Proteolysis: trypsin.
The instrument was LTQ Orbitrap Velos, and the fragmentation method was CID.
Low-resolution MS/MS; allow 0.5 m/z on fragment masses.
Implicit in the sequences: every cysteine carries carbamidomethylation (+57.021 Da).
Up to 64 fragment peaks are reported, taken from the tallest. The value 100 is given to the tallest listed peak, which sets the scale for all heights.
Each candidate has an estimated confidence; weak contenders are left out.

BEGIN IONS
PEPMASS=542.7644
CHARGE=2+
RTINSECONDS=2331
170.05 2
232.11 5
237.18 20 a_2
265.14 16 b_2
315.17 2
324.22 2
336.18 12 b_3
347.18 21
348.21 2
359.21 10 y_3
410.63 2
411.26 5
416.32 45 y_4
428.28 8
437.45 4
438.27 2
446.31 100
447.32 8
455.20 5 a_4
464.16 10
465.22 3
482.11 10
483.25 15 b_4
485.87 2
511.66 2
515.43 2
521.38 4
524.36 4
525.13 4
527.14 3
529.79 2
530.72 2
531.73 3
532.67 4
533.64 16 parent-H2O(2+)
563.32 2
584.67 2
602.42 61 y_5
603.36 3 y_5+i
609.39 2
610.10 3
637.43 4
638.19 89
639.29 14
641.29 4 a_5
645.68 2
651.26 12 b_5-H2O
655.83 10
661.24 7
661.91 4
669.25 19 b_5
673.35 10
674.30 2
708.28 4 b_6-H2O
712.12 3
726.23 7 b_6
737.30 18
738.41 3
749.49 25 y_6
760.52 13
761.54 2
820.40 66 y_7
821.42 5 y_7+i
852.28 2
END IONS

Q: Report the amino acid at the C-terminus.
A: The residue is arginine (R).

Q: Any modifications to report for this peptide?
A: No, none to report.

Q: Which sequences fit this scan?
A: TYAFWGPSR - near certain